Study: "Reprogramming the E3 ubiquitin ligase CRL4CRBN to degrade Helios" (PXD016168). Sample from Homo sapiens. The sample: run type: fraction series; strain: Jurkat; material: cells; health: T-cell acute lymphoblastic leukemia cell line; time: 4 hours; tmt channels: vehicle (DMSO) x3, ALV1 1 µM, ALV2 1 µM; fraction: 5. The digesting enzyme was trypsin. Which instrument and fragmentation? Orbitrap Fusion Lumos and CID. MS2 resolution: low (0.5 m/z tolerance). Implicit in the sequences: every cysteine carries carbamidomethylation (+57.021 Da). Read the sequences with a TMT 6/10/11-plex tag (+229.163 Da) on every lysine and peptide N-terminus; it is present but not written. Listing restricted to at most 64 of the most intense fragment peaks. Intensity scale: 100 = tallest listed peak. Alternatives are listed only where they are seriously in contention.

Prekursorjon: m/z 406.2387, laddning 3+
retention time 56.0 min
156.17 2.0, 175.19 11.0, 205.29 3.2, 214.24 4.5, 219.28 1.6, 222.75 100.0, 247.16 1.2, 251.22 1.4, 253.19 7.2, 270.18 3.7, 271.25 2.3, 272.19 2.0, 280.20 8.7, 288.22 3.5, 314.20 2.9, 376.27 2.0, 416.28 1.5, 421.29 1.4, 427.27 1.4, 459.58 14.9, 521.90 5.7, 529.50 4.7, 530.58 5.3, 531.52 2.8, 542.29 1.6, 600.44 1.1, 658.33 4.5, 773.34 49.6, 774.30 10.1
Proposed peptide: WIEDLRR (confident)
Modifications: only the fixed ones
Theoretical neutral mass: 1215.6927 Da
Backbone bonds with an ion: 4 of 6
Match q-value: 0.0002
Source protein: RAS protein activator like-3 (RASAL3, Q86YV0)
Residues the ladder does not order: W1-I2, L5-R6
Assigned peaks:
  222.75 y(3)^2+
  773.34 b(4)
  175.19 y(1)
  774.30 b(4) isotope
  280.20 y(4)^2+
  521.90 b(6)^2+
  529.50 b(2)
  658.33 b(3)
  314.20 y(2)-NH3